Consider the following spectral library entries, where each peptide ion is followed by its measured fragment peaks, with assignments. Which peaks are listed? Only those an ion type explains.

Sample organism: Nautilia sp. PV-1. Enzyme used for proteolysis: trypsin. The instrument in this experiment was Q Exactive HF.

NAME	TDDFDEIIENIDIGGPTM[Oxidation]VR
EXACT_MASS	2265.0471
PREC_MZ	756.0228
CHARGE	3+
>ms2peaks
'120.081' '0.050' <imm(F)>
'175.119' '0.048' <y1>
'200.139' '0.067' <internal NI-CO>
'201.123' '0.198' <internal ID-CO>
'215.138' '0.045' <internal EI-CO>
'217.081' '0.136' <b2>
'226.081' '0.124' <internal EN-H2O>
'228.134' '0.065' <internal NI>
'229.118' '0.130' <internal ID>
'243.133' '0.045' <internal EI>
'244.092' '0.066' <internal EN>
'245.077' '0.047' <internal DE>
'263.102' '0.053' <internal DF>
'274.187' '0.054' <y2>
'310.164' '0.071' <y5++>
'332.107' '0.154' <b3>
'343.161' '0.075' <internal NID>
'358.160' '0.070' <internal DEI>
'472.202' '0.040' <internal ENID>
'507.168' '0.042' <internal DFDE>
'555.322' '0.074' <y5-CH4SO>
'576.194' '0.047' <b5-H2O>
'594.202' '0.076' <b5>
'612.344' '0.212' <y6-CH4SO>
'619.322' '0.240' <y5>
'669.366' '0.704' <y7-CH4SO>
'676.344' '0.354' <y6>
'705.234' '0.068' <b6-H2O>
'723.240' '0.221' <b6>
'733.364' '1.000' <y7>
'782.448' '0.237' <y8-CH4SO>
'808.332' '0.056' <a7>
'818.320' '0.055' <b7-H2O>
'836.329' '0.278' <b7>
'846.446' '0.200' <y8>
'897.476' '0.264' <y9-CH4SO>
'949.406' '0.047' <b8>
'961.477' '0.444' <y9>
'1078.451' '0.042' <b9>
'1192.488' '0.056' <b10>
Conf.: 99%

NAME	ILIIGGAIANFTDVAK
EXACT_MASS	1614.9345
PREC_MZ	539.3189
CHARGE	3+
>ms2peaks
'120.081' '0.590' <imm(F)>
'129.102' '0.223' <y1-H2O>
'186.087' '0.198' <internal GGA>
'199.181' '1.000' <a2>
'227.175' '0.615' <b2>
'228.134' '0.130' <internal IGG>
'299.171' '0.390' <internal IAN>
'316.150' '0.155' <internal TDV>
'317.218' '0.139' <y3>
'340.258' '0.186' <b3>
'432.246' '0.227' <y4>
'533.291' '0.458' <y5>
'638.420' '0.202' <b7>
'680.359' '0.209' <y6>
'777.377' '0.151' <y7-NH3>
'794.403' '0.404' <y7>
'865.438' '0.417' <y8>
Conf.: 99%

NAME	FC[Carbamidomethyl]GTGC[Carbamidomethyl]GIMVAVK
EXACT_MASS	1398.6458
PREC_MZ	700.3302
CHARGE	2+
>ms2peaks
'120.081' '1.000' <imm(F)>
'129.102' '0.111' <y1-H2O>
'130.086' '0.147' <y1-NH3>
'133.043' '0.038' <imm(C(cam))>
'147.113' '0.289' <y1>
'159.076' '0.027' <internal GT>
'171.112' '0.032' <internal GI>
'218.059' '0.115' <internal C[Carbamidomethyl]G>
'246.181' '0.193' <y2>
'280.111' '0.153' <a2>
'301.096' '0.029' <internal C[Carbamidomethyl]GT-H2O>
'302.154' '0.054' <internal GIM>
'308.106' '0.424' <b2>
'317.218' '0.342' <y3>
'319.106' '0.096' <internal C[Carbamidomethyl]GT>
'365.128' '0.100' <b3>
'376.129' '0.038' <internal C[Carbamidomethyl]GTG>
'401.221' '0.035' <internal GIMV>
'416.286' '0.198' <y4>
'448.163' '0.032' <b4-H2O>
'547.327' '0.267' <y5>
'617.790' '0.092' <y12-H2O++>
'626.794' '0.044' <y12++>
'717.431' '0.262' <y7>
'877.464' '0.187' <y8>
'934.483' '0.551' <y9>
'1035.535' '0.261' <y10>
'1074.538' '0.109' <y11-H2O>
'1092.551' '0.910' <y11>
'1252.575' '0.039' <y12>
Conf.: 99%